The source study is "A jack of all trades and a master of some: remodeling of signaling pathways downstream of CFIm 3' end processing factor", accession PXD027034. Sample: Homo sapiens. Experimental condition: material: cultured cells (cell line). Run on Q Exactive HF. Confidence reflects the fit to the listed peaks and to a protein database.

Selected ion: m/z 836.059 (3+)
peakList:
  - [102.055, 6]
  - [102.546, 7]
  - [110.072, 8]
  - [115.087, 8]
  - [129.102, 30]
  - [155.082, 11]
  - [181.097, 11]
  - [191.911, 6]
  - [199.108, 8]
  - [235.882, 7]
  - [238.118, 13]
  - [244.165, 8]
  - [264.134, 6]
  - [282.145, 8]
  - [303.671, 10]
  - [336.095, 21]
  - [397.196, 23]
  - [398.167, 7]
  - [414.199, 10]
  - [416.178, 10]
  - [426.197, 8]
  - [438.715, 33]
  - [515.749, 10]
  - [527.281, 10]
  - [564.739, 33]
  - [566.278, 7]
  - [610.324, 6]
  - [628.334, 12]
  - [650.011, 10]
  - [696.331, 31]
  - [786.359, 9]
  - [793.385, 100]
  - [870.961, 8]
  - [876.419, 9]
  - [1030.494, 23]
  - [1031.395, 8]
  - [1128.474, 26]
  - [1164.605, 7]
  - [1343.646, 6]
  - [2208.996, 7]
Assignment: no confident match
Observed mass: 2505.155 Da